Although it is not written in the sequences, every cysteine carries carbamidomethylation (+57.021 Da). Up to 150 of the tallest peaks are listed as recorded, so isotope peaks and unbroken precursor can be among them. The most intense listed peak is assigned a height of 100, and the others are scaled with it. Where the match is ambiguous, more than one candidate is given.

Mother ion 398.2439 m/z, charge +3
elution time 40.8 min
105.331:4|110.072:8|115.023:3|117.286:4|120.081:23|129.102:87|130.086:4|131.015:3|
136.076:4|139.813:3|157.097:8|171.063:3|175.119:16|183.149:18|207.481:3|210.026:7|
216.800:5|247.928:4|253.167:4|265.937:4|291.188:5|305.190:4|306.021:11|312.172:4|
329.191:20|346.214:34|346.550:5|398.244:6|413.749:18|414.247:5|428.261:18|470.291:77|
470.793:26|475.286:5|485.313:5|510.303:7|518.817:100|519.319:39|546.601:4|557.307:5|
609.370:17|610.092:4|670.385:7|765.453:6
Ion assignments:
* 175.119 = y1
* 329.191 = y3
* 428.261 = y4
* 557.307 = y5
* 670.385 = y6
* 413.749 = y7(2+)
* 470.291 = y8(2+)
* 518.817 = y9(2+)
* 346.214 = y9(3+)
* 157.097 = b2
* 765.453 = b7
* 312.172 = y3-NH3
* 510.303 = y9-NH3(2+)
* 253.167 = b5-H2O(2+)
* 129.102 = a2
* 398.244 = parent(3+)
* 609.370 = int(PIRLE)
* 346.550 = y9(3+)+i
* 414.247 = y7(2+)+i
* 470.793 = y8(2+)+i
* 519.319 = y9(2+)+i
Proposed peptide: GVPIRLEVGPR
How sure: 99%
Elemental formula: C53H93N17O14 | Calculated mass: 1191.7088 Da | Mass error: +0.9 ppm | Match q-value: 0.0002 | Source protein: Bifunctional glutamate/proline--tRNA ligase (EPRS1, P07814) | Taxon: Homo sapiens | Observed mass: 1191.710 Da | Order taken from the database: G1-V2, G9-P10

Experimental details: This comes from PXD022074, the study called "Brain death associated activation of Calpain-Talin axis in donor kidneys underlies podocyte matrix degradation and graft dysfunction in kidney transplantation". Organism: Homo sapiens. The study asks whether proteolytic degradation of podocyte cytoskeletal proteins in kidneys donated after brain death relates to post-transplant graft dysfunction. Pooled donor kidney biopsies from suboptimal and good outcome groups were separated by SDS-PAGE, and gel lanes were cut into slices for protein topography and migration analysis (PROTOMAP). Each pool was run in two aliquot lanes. Sample details: run type: fraction series; material: kidney cortex biopsy, pooled; fraction: gel slice 06. The protein sample was treated with trypsin for digestion. The data come from Q Exactive HF.